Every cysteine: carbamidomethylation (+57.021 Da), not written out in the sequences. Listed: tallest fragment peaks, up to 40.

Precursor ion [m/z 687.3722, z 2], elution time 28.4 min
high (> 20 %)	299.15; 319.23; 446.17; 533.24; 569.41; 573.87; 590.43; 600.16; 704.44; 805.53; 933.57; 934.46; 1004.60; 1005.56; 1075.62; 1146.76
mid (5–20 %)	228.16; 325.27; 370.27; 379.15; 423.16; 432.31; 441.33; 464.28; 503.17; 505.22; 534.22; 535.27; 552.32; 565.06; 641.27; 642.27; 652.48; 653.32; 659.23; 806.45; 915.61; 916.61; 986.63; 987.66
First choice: LNAAAQTNSALATK
Posterior probability: 99%
Modifications: none; Molecular formula: C57H100N18O21; Mass error: -0.9 ppm; Explained intensity: 66%; Backbone bonds with an ion: 9 of 13; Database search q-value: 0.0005; Observed mass: 1372.730 Da
Peaks accounted for: y8 at 805.53; y10 at 1004.60; y9 at 933.57; y11 at 1075.62; y10 13C at 1005.56; y7 at 704.44; b6 at 569.41; y3 at 319.23; y12++ at 573.87; y12 at 1146.76; y6 at 590.43; b3 at 299.15; y9 13C at 934.46; b4 at 370.27; b7-H2O at 652.48; y8 13C at 806.45; y4 at 432.31; y10-H2O at 986.63; b5 at 441.33; b2 at 228.16; b6-NH3 at 552.32; y12-H2O++ at 565.06

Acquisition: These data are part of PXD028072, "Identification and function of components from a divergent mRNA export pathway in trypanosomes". organism=Trypanosoma cruzi Dm28c. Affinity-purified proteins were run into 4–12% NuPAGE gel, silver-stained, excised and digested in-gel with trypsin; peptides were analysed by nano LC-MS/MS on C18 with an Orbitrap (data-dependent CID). Conditions of this sample: strain: Dm28c; treatment: pull-down bait TceIF4AIII. Digestion was done with trypsin. Acquired on LTQ Orbitrap XL ETD. Fragments were measured at unit resolution, so match them within 0.5 m/z.